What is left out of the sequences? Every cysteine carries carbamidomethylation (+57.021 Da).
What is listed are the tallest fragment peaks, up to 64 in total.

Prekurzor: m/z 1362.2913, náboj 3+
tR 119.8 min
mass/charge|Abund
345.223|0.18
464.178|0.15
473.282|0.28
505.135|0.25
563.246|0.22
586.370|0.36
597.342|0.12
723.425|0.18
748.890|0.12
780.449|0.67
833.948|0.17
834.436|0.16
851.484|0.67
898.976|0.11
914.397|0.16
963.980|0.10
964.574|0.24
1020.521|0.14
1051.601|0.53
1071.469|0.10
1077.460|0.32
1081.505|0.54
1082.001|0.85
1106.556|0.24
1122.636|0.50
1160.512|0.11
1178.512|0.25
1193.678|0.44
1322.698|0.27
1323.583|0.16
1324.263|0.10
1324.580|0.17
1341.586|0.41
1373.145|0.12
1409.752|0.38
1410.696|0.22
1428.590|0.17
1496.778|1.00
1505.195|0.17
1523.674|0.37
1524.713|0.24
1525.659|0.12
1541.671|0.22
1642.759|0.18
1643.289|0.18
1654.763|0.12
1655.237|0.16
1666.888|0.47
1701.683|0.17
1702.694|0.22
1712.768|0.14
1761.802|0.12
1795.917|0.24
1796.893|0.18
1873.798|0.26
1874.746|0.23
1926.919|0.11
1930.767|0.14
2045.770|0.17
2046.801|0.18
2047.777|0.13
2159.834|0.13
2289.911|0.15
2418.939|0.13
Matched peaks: 345.223 = y3, 464.178 = b4, 473.282 = y4, 563.246 = b5, 586.370 = y5, 597.342 = y12^2, 723.425 = y6, 748.890 = y15^2, 780.449 = y7, 833.948 = y17^2, 851.484 = y8, 914.397 = b8, 963.980 = y19^2, 964.574 = y9, 1020.521 = y20^2, 1051.601 = y10, 1077.460 = b9, 1106.556 = y22^2, 1122.636 = y11, 1160.512 = b10-18, 1178.512 = b10, 1193.678 = y12, 1322.698 = y13, 1323.583 = b11-18, 1324.580 = b11-18 M+1, 1341.586 = b11, 1409.752 = y14, 1428.590 = b12, 1496.778 = y15, 1523.674 = b13-18, 1541.671 = b13, 1654.763 = y31^2, 1666.888 = y17, 1761.802 = y33^2, 1795.917 = y18, 1873.798 = b16, 1930.767 = b17, 2289.911 = b20, 2418.939 = b21
Sequence: DSFNVVDHYTYSICGDGDLMEGISSEAASLAGHLQLGR
Confidence: 99%
Close rivals: none
Formula: C174H266N48O62S2
Precursor mass error: -1.4 ppm
Explained intensity: 68%
Bond coverage: 28 of 37
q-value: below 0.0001
Organism: Bacillus atrophaeus

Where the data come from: Taxonomy: Bacillus atrophaeus ATCC 9372. The sample: strain: ATCC 9372; material: spores; extract: SDS-PAGE single band, trypsin digest. Enzyme used for proteolysis: trypsin. MS used: Q Exactive HF.